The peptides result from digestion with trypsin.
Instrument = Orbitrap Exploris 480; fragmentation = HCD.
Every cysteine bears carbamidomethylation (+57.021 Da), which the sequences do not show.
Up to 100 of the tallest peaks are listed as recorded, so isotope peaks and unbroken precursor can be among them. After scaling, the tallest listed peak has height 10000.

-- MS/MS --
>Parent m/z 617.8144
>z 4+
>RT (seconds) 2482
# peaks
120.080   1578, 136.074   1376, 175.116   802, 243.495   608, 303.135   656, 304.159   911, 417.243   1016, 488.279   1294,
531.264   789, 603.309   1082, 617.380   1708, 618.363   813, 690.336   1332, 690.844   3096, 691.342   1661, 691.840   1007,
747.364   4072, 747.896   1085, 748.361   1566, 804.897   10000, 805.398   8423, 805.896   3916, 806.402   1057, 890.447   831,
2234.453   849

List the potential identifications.
LLRDDRYEVYGLDIGSDAIER - 99%

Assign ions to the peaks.
804.897 = b13++, 805.398 = b13++ isotope, 747.364 = y7, 805.896 = b13++ 2nd isotope, 690.844 = b11++, 691.342 = b11++ isotope, 748.361 = y7 isotope, 136.074 = Imm-Y, 690.336 = y6, 488.279 = y4, 603.309 = y5, 806.402 = b13++ 3rd isotope, 417.243 = y3, 691.840 = b11++ 2nd isotope, 304.159 = y2, 175.116 = y1, 531.264 = b8++